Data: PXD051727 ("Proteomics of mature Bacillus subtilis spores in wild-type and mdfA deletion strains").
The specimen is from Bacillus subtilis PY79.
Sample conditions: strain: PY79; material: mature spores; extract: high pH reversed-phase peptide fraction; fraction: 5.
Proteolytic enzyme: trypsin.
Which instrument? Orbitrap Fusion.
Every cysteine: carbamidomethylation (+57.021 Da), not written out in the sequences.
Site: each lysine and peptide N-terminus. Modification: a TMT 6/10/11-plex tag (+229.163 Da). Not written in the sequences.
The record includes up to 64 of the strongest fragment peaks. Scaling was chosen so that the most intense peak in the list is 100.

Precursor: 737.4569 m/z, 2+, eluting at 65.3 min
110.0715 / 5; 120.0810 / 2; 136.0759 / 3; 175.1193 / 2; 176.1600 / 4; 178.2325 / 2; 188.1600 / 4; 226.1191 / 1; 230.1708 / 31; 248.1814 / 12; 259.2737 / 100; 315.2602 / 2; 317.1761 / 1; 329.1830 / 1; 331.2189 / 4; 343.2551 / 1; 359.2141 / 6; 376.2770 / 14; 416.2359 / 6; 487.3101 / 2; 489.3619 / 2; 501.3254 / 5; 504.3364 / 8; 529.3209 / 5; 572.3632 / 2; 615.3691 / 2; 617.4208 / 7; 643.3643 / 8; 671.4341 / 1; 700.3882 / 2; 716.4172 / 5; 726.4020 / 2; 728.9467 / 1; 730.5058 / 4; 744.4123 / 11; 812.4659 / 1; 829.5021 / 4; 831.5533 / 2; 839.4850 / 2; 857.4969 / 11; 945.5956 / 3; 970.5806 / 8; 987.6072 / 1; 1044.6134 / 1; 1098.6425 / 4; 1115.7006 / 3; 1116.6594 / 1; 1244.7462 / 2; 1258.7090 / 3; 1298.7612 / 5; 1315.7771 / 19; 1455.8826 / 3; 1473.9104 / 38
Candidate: EGLNTLLQK
Match probability: 99%
Alternative assignments: -
Mods: only the fixed ones | Elemental formula: C60[13C]8H118N14[15N]2O19 | Calculated monoisotopic mass: 1472.8968 Da | Error: +1.6 ppm | Bond coverage: 8 of 8 | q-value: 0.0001 | Protein match: Argininosuccinate lyase (argH, O34858) | Organism: Bacillus subtilis | Neutral mass: 1472.899 Da | Order not fixed by the main ion series: none
Fragment matches: 376.2770 y1, 504.3364 y2, 617.4208 y3, 730.5058 y4, 831.5533 y5, 945.5956 y6, 1115.7006 y8, 359.2141 b1, 416.2359 b2, 529.3209 b3, 643.3643 b4, 744.4123 b5, 857.4969 b6, 970.5806 b7, 1098.6425 b8, 487.3101 y2-NH3, 726.4020 b5-H2O, 839.4850 b6-H2O, 331.2189 a1, 501.3254 a3, 615.3691 a4, 716.4172 a5, 829.5021 a6, 728.9467 prec-NH3++, 1473.9104 prec, 329.1830 int LNT, 230.1708 tag ion